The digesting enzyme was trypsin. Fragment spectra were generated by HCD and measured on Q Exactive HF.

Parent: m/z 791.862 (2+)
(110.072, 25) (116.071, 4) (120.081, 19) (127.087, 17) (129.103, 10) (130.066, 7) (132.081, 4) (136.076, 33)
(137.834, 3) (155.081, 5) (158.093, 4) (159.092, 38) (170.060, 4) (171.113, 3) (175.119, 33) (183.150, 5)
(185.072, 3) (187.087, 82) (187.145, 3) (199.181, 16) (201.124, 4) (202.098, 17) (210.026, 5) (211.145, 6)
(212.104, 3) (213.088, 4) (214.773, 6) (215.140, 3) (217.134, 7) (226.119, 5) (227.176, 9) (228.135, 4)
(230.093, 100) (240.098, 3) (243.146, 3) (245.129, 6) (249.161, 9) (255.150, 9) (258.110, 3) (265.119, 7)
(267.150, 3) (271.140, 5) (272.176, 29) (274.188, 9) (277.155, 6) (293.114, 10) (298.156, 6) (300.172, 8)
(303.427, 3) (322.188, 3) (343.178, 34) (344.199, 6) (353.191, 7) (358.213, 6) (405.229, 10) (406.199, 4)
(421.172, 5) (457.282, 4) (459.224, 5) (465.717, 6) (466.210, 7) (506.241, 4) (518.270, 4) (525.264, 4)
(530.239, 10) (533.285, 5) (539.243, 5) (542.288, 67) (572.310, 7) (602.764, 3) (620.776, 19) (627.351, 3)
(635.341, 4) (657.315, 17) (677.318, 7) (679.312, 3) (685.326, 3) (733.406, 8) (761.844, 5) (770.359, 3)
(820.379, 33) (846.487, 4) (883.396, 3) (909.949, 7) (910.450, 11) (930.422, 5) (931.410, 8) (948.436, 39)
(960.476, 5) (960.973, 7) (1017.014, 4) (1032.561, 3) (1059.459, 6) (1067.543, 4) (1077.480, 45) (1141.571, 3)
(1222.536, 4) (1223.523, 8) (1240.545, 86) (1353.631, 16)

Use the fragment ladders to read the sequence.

The neutral mass calculated from the precursor m/z 791.862 and charge 2+ is 1581.709 Da.

From the C-terminus, the y series, with water plus one proton (19.018) as its origin:
y1 175.119: +156.101 = R
y2 274.188: +99.069 = V
y3 405.229: +131.041 = M
y4 542.288: +137.059 = H
y5 657.315: +115.027 = D
y6 820.379: +163.064 = Y
y7 948.436: +128.057 = Q
y8 1077.480: +129.044 = E
y9 1240.545: +163.065 = Y
y10 1353.631: +113.086 = L/I
MH+ - last y ion: 229.09 = a gap that fits D + N (order open)

We read the b series from the N-terminus, starting from a proton (1.007):
b 230.093: +229.086 = a gap that fits D + N (order open)
b 343.178: +113.085 = L/I
b 506.241: +163.063 = Y

These singly charged ions give only part of the sequence: [gap 229.086]LYEQYDHMVR. Read L as L or I.

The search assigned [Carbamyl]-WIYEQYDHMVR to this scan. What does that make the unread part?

229.086: [Carbamyl]-W, 229.085 by calculation
Whole peptide: calculated 1581.703 Da, measured 1581.709.

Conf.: high, 90%
Matched peaks: 110.072 = imm. H | 136.076 = imm. Y | 158.093 = y1-17 | 159.092 = imm. W | 175.119 = y1 | 202.098 = a1 | 230.093 = b1 | 240.098 = int(EQ-18) | 249.161 = int(IY-28) | 258.110 = int(EQ) | 265.119 = int(YE-28) | 274.188 = y2 | 277.155 = int(IY) | 293.114 = int(YE) | 343.178 = b2 | 405.229 = y3 | 406.199 = int(IYE) | 421.172 = int(YEQ) | 465.717 = y7-18^2 | 466.210 = y7-17^2 | 506.241 = b3 | 525.264 = y4-17 | 530.239 = y8-18^2 | 539.243 = y8^2 | 542.288 = y4 | 620.776 = y9^2 | 657.315 = y5 | 677.318 = y10^2 | 820.379 = y6 | 930.422 = y7-18 | 931.410 = y7-17 | 948.436 = y7 | 1077.480 = y8 | 1222.536 = y9-18 | 1223.523 = y9-17 | 1240.545 = y9 | 1353.631 = y10